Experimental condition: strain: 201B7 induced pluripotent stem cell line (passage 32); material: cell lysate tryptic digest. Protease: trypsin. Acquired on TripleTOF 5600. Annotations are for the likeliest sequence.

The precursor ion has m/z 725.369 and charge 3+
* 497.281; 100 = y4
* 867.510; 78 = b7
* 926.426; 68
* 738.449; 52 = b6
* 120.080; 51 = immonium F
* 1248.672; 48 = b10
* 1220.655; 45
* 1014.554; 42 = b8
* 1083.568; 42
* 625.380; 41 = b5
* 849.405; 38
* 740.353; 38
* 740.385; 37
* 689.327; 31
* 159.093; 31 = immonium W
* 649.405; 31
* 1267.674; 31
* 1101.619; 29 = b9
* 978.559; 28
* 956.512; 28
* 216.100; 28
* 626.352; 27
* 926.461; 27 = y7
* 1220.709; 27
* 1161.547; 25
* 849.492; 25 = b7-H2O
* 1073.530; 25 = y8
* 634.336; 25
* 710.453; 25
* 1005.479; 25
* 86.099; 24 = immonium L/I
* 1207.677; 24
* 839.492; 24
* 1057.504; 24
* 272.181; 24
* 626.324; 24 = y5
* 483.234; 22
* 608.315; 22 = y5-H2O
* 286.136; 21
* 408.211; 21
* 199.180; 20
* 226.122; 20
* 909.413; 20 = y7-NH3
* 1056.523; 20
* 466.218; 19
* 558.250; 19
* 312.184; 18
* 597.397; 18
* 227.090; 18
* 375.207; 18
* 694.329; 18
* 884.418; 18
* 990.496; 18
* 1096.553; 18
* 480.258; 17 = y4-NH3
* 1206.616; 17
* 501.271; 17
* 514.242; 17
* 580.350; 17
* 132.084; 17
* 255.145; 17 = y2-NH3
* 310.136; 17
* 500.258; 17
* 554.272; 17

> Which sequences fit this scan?
RNQLLLEFSFWNEPQPR [confident, 99%]

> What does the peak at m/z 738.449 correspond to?
m/z 738.449: b6, the first 6 residues (RNQLLL), charge 1+.

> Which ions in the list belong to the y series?
y4, y5, y7 and y8.

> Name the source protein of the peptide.
Protein NipSnap homolog 1 (NIPSNAP1, Q9BPW8), residues 163 to 179.